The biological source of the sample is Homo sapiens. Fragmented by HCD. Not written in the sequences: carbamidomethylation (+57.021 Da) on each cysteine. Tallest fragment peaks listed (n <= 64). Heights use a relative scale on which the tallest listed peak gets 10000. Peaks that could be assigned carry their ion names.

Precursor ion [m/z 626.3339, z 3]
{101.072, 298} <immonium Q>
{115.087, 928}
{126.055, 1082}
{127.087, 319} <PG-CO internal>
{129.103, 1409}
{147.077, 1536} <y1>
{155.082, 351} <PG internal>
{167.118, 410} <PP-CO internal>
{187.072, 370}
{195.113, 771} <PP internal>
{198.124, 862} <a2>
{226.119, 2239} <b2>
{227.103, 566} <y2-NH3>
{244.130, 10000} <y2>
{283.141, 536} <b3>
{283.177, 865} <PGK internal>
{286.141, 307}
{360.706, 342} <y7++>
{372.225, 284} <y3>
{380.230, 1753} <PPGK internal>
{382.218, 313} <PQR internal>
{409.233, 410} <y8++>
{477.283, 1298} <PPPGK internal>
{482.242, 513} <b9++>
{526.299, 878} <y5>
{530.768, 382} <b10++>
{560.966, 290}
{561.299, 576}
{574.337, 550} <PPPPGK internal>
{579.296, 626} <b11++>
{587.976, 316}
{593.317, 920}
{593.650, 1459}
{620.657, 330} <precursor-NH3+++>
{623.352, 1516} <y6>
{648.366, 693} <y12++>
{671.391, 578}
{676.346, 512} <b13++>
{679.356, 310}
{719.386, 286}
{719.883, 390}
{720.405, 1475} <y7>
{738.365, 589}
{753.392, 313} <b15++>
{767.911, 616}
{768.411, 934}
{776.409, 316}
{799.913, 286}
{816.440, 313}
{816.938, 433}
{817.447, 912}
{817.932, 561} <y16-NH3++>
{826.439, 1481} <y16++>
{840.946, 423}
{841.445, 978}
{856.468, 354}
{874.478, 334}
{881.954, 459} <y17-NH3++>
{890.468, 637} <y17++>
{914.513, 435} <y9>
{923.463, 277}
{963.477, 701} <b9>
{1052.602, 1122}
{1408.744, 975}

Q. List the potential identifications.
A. PQGGNQPQRPPPPPGKPQ 0.99

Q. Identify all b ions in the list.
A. b2, b3, b9, b10, b11, b13 and b15.

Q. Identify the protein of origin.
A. Basic salivary proline-rich protein 4 (PRB4, P10163), residues 41 to 58.

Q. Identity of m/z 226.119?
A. The peak at m/z 226.119 is assigned to b2, which represents the first 2 residues (PQ), charge 1+.